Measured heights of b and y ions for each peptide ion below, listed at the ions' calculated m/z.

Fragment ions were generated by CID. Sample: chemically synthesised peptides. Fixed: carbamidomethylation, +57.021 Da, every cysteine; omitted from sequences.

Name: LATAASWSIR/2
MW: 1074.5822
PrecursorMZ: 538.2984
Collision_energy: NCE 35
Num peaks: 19
175.12 5 y1
185.13 15 b2
286.18 20 b3
288.20 15 y2
357.21 15 b4
360.20 10 y6^2
375.24 35 y3
428.25 35 b5
446.24 100 y8^2
481.76 15 y9^2
515.28 30 b6
561.31 45 y4
648.35 95 y5
701.36 10 b7
719.38 90 y6
788.39 5 b8
790.42 35 y7
891.47 80 y8
962.51 5 y9

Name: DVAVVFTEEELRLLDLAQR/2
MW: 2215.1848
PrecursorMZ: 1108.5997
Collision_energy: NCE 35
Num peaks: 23
385.21 1 b4
487.30 51 y4
549.34 2 y9^2
602.33 3 y5
613.86 2 y10^2
678.39 5 y11^2
715.41 2 y6
793.43 2 y13^2
828.49 5 y7
916.50 1 y15^2
966.03 2 y16^2
990.48 1 b9
1001.55 4 y17^2
1051.09 42 y18^2
1097.68 5 y9
1226.72 2 y10
1355.76 2 y11
1388.71 6 b12
1501.79 2 b13
1614.87 13 b14
1729.90 100 b15
1842.98 2 b16
1914.02 4 b17

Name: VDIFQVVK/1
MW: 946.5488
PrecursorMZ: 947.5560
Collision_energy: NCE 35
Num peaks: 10
328.19 5 b3
345.25 7 y3
473.31 9 y4
475.26 9 b4
603.31 41 b5
620.38 12 y5
702.38 53 b6
733.46 100 y6
801.45 17 b7
848.49 2 y7

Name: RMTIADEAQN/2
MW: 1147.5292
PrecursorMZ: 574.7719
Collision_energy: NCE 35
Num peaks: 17
261.12 13 y2
288.15 4 b2
332.16 18 y3
344.68 5 b6^2
389.20 9 b3
409.20 13 b7^2
444.72 64 b8^2
461.20 11 y4
502.28 41 b4
508.75 69 b9^2
647.26 20 y6
688.34 27 b6
760.35 7 y7
817.39 68 b7
861.39 3 y8
888.42 57 b8
1016.48 100 b9

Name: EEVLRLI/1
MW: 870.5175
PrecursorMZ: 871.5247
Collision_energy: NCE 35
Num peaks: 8
358.16 3 b3
401.29 8 y3
471.24 5 b4
514.37 6 y4
613.44 76 y5
627.35 55 b5
740.43 100 b6
742.48 38 y6

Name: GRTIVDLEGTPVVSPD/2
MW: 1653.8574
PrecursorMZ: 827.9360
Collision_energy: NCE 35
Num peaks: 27
231.10 3 y2
318.13 37 y3
417.20 7 y4
428.26 3 b4
516.27 4 y5
527.33 11 b5
613.32 64 y6
619.84 3 b12^2
642.36 7 b6
669.37 12 b13^2
712.89 29 b14^2
714.37 8 y7
755.44 15 b7
761.42 26 b15^2
771.39 26 y8
799.43 47 y15^2
884.48 18 b8
900.43 9 y9
941.51 4 b9
1013.51 7 y10
1042.55 84 b10
1128.54 8 y11
1139.61 2 b11
1227.61 4 y12
1238.67 38 b12
1337.74 100 b13
1424.77 68 b14

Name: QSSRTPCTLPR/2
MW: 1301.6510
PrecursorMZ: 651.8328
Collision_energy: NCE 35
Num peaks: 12
272.17 27 y2
385.26 13 y3
459.23 13 b4
486.30 7 y4
544.29 20 y9^2
560.28 13 b5
587.80 20 y10^2
743.39 100 y6
844.43 47 y7
918.41 13 b8
1031.49 47 b9
1128.55 13 b10

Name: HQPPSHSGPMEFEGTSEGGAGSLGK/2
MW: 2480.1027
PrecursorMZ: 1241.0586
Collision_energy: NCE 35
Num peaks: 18
646.35 3 y8
862.43 2 y10
963.47 1 y11
1010.93 2 b20^2
1020.50 5 y12
1082.95 2 b22^2
1108.50 100 y23^2
1139.50 4 b23^2
1149.54 1 y13
1168.01 3 b24^2
1185.51 2 b11
1296.61 3 y14
1332.58 1 b12
1461.62 4 b13
1653.74 1 y17
1710.76 2 y18
1797.80 3 y19
1835.77 2 b17

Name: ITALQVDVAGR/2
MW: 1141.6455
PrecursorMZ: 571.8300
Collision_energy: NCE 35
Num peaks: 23
175.12 2 y1
215.14 15 b2
232.14 16 y2
286.18 18 b3
303.18 28 y3
372.70 9 y7^2
399.26 26 b4
402.25 19 y4
429.25 5 y8^2
464.76 13 y9^2
515.29 13 y10^2
517.27 61 y5
527.32 31 b5
616.34 85 y6
626.39 27 b6
741.41 12 b7
744.40 100 y7
840.48 14 b8
857.48 30 y8
911.52 17 b9
928.52 64 y9
968.54 3 b10
1029.57 5 y10

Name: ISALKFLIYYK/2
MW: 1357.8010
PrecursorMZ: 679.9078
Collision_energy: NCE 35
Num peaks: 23
272.16 16 b3
310.18 21 y2
385.24 9 b4
473.24 39 y3
487.79 4 y7^2
513.34 5 b5
525.32 1 b9^2
544.33 16 y8^2
579.85 50 y9^2
586.32 23 y4
606.85 2 b10^2
623.37 82 y10^2
660.41 13 b6
699.41 22 y5
773.49 17 b7
846.48 100 y6
886.58 28 b8
974.57 55 y7
1049.64 30 b9
1087.66 14 y8
1158.69 13 y9
1212.70 19 b10
1245.72 5 y10

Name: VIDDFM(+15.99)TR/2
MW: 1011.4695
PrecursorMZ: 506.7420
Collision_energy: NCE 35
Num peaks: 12
213.16 23 b2
276.17 3 y2
328.19 5 b3
423.20 4 y3
443.21 4 b4
457.21 6 y7^2
570.27 7 y4
590.28 1 b5
685.30 9 y5
737.32 2 b6
800.32 100 y6
913.41 3 y7

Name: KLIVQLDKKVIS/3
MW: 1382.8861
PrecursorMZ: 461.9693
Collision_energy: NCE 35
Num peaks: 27
219.13 6 y2
227.67 4 b4^2
242.19 4 b2
287.70 14 y5^2
291.70 5 b5^2
345.21 2 y6^2
348.24 1 b6^2
355.27 6 b3
401.76 4 y7^2
446.30 7 y4
454.34 11 b4
465.78 4 y8^2
469.81 6 b8^2
515.32 12 y9^2
533.85 6 b9^2
571.86 58 y10^2
574.39 15 y5
582.40 11 b5
583.39 15 b10^2
628.40 100 y11^2
639.93 13 b11^2
689.42 8 y6
695.48 1 b6
802.50 6 y7
810.51 6 b7
930.56 1 y8
938.60 2 b8

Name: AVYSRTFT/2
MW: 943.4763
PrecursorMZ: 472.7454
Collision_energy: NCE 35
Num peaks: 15
171.11 26 b2
267.13 5 y2
289.16 5 b5^2
334.18 9 b3
368.18 2 y3
387.69 49 y6^2
413.22 19 b7^2
421.21 5 b4
437.23 6 y7^2
524.28 6 y4
577.31 6 b5
611.31 20 y5
678.36 8 b6
774.38 100 y6
825.43 28 b7